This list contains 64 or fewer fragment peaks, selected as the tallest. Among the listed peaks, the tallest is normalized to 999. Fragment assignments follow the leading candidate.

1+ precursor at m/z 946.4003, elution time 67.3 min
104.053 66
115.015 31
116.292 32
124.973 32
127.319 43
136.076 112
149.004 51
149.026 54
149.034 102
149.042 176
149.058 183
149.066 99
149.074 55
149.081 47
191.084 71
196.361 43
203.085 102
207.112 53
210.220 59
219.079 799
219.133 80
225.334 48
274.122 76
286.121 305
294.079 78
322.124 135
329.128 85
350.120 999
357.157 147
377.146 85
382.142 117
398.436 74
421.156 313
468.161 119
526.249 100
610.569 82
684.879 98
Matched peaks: 219.133 [y2] | 526.249 [y5] | 219.079 [b2] | 350.120 [b3] | 421.156 [b4] | 286.121 [b3-CH4SO] | 357.157 [b4-CH4SO] | 191.084 [a2] | 322.124 [a3] | 203.085 [int AM] | 274.122 [int AMA] | 104.053 [imm. M] | 136.076 [imm. Y]
Candidate sequences:
- M(ox)AMAYGSSL (50%)
- MAM(ox)AYGSSL (45%)

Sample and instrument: The sample material stems from Homo sapiens. Sample details: strain: CD4.221 HLA-C*03:03 transfectant; material: B cell line cells; treatment: HIV-1 NL4-3 infection; extract: HLA class I-bound peptides (W6/32 immunoprecipitation). The spectra come from peptides that were not subjected to protease digestion. Acquired on Orbitrap Fusion Lumos.